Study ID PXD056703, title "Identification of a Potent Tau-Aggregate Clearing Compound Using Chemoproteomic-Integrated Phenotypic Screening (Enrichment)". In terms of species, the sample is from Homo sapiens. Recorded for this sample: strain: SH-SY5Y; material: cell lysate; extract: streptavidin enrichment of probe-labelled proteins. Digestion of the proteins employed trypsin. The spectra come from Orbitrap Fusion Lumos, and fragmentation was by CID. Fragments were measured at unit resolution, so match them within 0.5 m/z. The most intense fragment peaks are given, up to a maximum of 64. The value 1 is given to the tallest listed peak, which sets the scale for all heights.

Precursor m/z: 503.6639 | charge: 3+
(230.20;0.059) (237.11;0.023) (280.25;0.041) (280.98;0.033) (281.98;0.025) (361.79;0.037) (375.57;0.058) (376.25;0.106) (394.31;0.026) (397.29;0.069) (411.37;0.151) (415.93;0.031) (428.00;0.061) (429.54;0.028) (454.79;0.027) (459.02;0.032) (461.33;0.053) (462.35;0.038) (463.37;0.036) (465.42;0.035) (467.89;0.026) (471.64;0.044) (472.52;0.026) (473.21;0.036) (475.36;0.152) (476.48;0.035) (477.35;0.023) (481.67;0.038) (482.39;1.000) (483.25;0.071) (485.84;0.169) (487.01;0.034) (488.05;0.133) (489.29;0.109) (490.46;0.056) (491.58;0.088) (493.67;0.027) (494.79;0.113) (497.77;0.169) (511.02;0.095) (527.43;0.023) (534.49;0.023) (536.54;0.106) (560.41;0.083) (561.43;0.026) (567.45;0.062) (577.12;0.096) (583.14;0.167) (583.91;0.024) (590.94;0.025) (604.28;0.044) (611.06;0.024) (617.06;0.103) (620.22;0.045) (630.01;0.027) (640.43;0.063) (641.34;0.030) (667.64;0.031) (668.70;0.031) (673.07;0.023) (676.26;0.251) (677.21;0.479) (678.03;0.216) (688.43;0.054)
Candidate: [TMT6plex]-K[TMT6plex]YAQAIK[TMT6plex] [leaning]; [TMT6plex]-K[TMT6plex]AYQALK[TMT6plex] [doubtful]
The evidence is split between these peptides.
Measured neutral mass: 1507.970 Da
Annotation (best match): 376.25 is y1, 560.41 is y3, 688.43 is y4, 411.37 is b3^2, 475.36 is b4^2, 511.02 is b5^2, 497.77 is parent-H2O^3, 561.43 is y3 M+1